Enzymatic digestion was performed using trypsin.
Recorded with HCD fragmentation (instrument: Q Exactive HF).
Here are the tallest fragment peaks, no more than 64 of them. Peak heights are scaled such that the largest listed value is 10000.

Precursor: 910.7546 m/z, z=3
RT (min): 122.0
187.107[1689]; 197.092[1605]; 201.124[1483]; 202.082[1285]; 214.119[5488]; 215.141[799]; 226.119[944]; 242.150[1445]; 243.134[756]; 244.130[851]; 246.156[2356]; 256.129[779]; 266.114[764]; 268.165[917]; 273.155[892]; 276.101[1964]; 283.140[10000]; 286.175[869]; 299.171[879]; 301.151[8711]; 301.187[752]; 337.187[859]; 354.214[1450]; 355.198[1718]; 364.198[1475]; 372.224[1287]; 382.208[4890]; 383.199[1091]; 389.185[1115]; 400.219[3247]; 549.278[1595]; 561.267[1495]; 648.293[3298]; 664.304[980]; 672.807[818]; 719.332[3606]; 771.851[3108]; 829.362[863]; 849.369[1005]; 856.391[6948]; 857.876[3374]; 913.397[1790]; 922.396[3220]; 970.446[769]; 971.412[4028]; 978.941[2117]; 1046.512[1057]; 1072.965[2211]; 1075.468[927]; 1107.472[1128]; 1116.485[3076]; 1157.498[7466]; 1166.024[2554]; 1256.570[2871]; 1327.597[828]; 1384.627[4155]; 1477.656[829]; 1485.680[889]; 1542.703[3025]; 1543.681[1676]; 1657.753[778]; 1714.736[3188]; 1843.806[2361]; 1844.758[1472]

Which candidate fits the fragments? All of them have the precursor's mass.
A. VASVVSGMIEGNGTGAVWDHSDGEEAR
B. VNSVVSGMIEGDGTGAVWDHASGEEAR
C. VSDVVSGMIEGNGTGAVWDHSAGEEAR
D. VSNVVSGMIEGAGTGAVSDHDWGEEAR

Answer: B

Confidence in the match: confident, 99%
Ion assignments:
- internal SV, 187.107
- b2-NH3+, 197.092
- internal NS, 202.082
- b2+, 214.119
- internal IE-CO, 215.141
- internal VSG-H2O, 226.119
- internal IE, 243.134
- internal VSG, 244.130
- y2+, 246.156
- internal SVV-H2O, 268.165
- a3+, 273.155
- internal SGM, 276.101
- b3-H2O+, 283.140
- internal SVV, 286.175
- b3+, 301.151
- a4+, 372.224
- b4-H2O+, 382.208
- b4-NH3+, 383.199
- internal SGMI, 389.185
- b4+, 400.219
- y5+, 561.267
- y6+, 648.293
- y12++, 664.304
- y7+, 719.332
- y15++, 771.851
- y16++, 829.362
- y17-NH3++, 849.369
- y8+, 856.391
- y17++, 857.876
- y18-H2O++, 913.397
- y18++, 922.396
- y9+, 971.412
- y19++, 978.941
- y21++, 1072.965
- y22-H2O++, 1107.472
- y22++, 1116.485
- y10+, 1157.498
- y23++, 1166.024
- y11+, 1256.570
- y12+, 1327.597
- y13+, 1384.627
- y14+, 1485.680
- y15+, 1542.703
- y17+, 1714.736
- y18+, 1843.806